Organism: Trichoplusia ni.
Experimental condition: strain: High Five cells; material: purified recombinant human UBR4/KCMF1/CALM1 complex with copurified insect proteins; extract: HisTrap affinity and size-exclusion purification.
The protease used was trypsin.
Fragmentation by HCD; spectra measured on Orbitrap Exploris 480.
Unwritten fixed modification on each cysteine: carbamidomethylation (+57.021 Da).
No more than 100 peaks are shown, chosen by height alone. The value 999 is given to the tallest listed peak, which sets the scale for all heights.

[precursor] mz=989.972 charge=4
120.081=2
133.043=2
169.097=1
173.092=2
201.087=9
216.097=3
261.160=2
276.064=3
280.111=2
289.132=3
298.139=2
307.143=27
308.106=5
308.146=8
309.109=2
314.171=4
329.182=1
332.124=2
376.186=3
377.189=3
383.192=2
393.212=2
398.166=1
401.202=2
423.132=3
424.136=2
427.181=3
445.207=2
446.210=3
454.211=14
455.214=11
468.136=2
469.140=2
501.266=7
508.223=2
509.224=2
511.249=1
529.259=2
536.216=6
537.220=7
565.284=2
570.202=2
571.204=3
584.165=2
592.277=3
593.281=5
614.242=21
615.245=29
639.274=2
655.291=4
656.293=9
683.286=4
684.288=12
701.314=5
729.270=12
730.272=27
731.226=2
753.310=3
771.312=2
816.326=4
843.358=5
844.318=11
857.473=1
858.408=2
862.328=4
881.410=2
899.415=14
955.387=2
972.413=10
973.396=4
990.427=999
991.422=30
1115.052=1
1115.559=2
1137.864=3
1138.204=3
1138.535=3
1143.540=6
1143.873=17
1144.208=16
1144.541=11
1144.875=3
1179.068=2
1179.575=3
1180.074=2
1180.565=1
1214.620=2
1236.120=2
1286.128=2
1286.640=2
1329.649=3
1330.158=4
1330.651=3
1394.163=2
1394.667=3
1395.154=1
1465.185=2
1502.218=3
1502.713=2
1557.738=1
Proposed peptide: AEISQPAEESQESTIENEAVEKDEVVEEKVEPQEK 0.99
Modifications: none | Chemical formula: C165H266N42O70 | Calculated mass: 3955.8546 Da | Intensity explained: 9% | Source protein: Remodeling and spacing factor 1-like (LOC113497447, A0A7E5VXF6) | Taxon: Trichoplusia ni | Precursor neutral mass: 3955.859 Da | Stretches of unproven order: A1-E2, P6-Q11, T14-I15, E16-V25, V26-E28, K29-E31, P32-K35
Peak identities:
173.092 → a2
201.087 → b2
298.139 → internal PAE
307.143 → y5-NH3++
314.171 → b3
329.182 → internal ISQ
383.192 → b4-H2O
401.202 → b4
427.181 → internal PAEE
501.266 → y4
511.249 → b5-H2O
529.259 → b5
857.473 → y7
1143.540 → y30+++
1143.873 → y30+++ isotope
1144.208 → y30+++ 2nd isotope
1144.541 → y30+++ 3rd isotope
1179.068 → y20++
1179.575 → y20++ isotope
1180.074 → y20++ 2nd isotope
1214.620 → y10
1286.128 → y22++
1286.640 → y22++ isotope
1329.649 → y23++
1330.158 → y23++ isotope
1330.651 → y23++ 2nd isotope
1394.163 → y24++
1394.667 → y24++ isotope